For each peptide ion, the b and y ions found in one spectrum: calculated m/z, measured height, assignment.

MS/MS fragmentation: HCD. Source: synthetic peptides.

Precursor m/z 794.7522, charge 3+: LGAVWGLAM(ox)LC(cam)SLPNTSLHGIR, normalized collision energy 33
171.113 26 b2+
175.119 10 y1+
242.150 54 b3+
341.218 12 b4+
345.224 14 y3+
482.283 18 y4+
497.775 19 y9++
527.298 8 b5+
595.367 3 y5+
682.399 8 y6+
768.440 4 b8+
783.447 8 y7+
807.908 4 y14++
843.427 9 y15++
897.490 10 y8+
899.969 4 y16++
915.476 7 b9+
928.479 7 y17++
994.543 100 y9+
1021.519 17 y18++
1107.627 7 y10+
1194.659 16 y11+
1354.690 13 y12+
1467.774 6 y13+

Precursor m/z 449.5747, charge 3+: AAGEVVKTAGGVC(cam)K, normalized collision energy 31
143.081 38 b2+
147.113 41 y1+
200.103 17 b3+
307.143 29 y2+
410.721 22 y8++
428.214 10 b5+
460.255 19 y9++
509.789 21 y10++
520.255 25 y5+
574.311 14 y11++
591.292 21 y6+
602.821 100 y12++
638.340 42 y13++
692.340 41 y7+
820.435 37 y8+
919.503 20 y9+

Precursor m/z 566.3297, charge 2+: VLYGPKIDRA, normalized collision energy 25
213.160 19 b2+
246.156 13 y2+
350.211 4 y6++
376.223 3 b3+
378.722 17 y7++
433.245 4 b4+
460.253 100 y8++
474.267 4 y4+
516.795 33 y9++
521.806 8 b9++
699.415 20 y6+
756.436 30 y7+
886.503 11 b8+
919.500 47 y8+

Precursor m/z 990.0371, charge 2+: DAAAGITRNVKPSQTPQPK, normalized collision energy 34
147.113 14 y1+
187.071 10 b2+
244.166 100 y2+
258.108 17 b3+
386.167 12 b5+
469.277 59 y4+
570.325 15 y5+
756.400 11 b8+
825.968 11 y15++
868.458 25 b17++
882.468 42 y8+
932.524 18 y18++
969.511 24 b10+
1097.606 58 b11+
1510.797 11 b15+

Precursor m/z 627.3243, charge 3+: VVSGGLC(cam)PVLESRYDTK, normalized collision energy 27
147.113 5 y1+
199.144 17 b2+
248.160 12 y2+
286.176 3 b3+
604.320 5 y10++
682.352 1 y5+
684.335 11 y11++
740.877 2 y12++
769.384 8 y6+
769.388 8 y13++
770.387 2 b8+
797.898 18 y14++
841.414 100 y15++
867.430 1 b16++
890.949 10 y16++
898.427 2 y7+
1011.511 2 y8+
1110.579 1 y9+
1207.632 10 y10+
1367.662 2 y11+

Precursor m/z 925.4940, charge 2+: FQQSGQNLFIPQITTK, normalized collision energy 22
147.113 2 y1+
248.160 3 y2+
276.134 8 b2+
349.208 12 y3+
404.193 5 b3+
462.292 3 y4+
491.225 3 b4+
548.246 1 b5+
590.351 1 y5+
676.305 6 b6+
687.404 100 y6+
787.930 14 y14++
790.348 3 b7+
800.488 13 y7+
851.960 2 y15++
903.432 9 b8+
947.556 15 y8+
1050.500 7 b9+
1060.640 5 y9+
1163.584 32 b10+
1174.683 7 y10+
1302.742 2 y11+
1359.763 5 y12+
1388.696 2 b12+
1446.795 8 y13+
1501.780 4 b13+
1574.854 4 y14+

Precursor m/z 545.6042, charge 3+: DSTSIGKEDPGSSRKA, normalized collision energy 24
203.066 4 b2+
274.661 1 y5++
304.114 1 b3+
351.698 100 y7++
391.146 2 b4+
409.212 2 y8++
461.283 1 y4+
467.212 1 b9++
473.733 1 y9++
504.230 1 b5+
515.738 1 b10++
537.781 2 y10++
544.249 1 b11++
548.315 2 y5+
566.291 20 y11++
605.337 3 y6+
622.833 9 y12++
666.349 15 y13++
702.389 5 y7+
716.873 11 y14++
818.389 1 b8+
933.416 22 b9+

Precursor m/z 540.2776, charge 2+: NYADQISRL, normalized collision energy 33
132.102 2 y1+
278.114 22 b2+
288.203 3 y2+
349.151 11 b3+
375.235 18 y3+
464.178 2 b4+
488.319 16 y4+
592.236 1 b5+
616.378 34 y5+
731.405 51 y6+
802.442 100 y7+
948.453 1 b8+
965.505 5 y8+

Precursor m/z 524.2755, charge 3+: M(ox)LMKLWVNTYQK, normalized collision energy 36
147.113 33 y1+
261.127 26 b2+
275.171 35 y2+
392.167 23 b3+
438.235 42 y3+
520.262 8 b4+
526.282 3 y8++
539.282 39 y4+
590.330 4 y9++
633.346 22 b5+
653.325 100 y5+
655.850 3 y10++
752.394 49 y6+
819.426 12 b6+
918.494 3 b7+
938.473 33 y7+
1051.557 18 y8+
1179.652 2 y9+

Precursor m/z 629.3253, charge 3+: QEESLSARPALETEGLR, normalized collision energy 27
175.119 2 y1+
258.108 7 b2+
288.161 1 y5++
288.203 1 y2+
345.224 5 y3+
387.151 3 b3+
409.224 1 y7++
451.222 1 b8++
474.183 1 b4+
474.267 2 y4+
493.269 3 y9++
571.320 6 y10++
575.315 7 y5+
587.267 1 b5+
591.809 1 b11++
606.838 24 y11++
650.354 100 y12++
674.299 1 b6+
704.357 4 y6+
706.896 28 y13++
750.412 37 y14++
814.934 33 y15++
817.441 2 y7+
856.429 1 b16++
879.455 6 y16++
888.479 1 y8+
901.437 1 b8+
985.531 4 y9+

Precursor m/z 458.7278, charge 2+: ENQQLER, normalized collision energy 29
175.119 55 y1+
304.162 84 y2+
417.246 100 y3+
545.304 69 y4+
673.363 46 y5+

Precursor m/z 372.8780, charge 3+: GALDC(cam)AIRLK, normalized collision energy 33
129.066 10 b2+
147.113 100 y1+
260.197 5 y2+
380.729 12 y6++
416.298 11 y3+
438.242 8 y7++
529.382 18 y4+
600.419 36 y5+
760.450 22 y6+
875.477 18 y7+

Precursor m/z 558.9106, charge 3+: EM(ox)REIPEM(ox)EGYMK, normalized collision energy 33
147.113 93 y1+
278.153 21 y2+
281.618 17 b4++
386.687 10 b6++
433.186 8 b3+
441.217 13 y3+
498.238 55 y4+
500.709 94 y8++
562.229 67 b4+
627.281 36 y5+
675.313 100 b5+
772.366 13 b6+
774.316 42 y6+
901.408 24 b7+
903.359 29 y7+
1000.411 57 y8+

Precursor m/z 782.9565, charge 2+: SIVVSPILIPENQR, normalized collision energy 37
175.119 10 y1+
201.123 100 b2+
300.192 67 b3+
303.178 4 y2+
399.260 8 b4+
417.220 18 y3+
486.292 2 b5+
540.314 1 y9++
546.263 2 y4+
643.316 92 y5+
756.400 26 y6+
869.484 25 y7+
982.568 7 y8+
1079.621 77 y9+
1166.653 44 y10+
1265.721 15 y11+
1364.790 3 y12+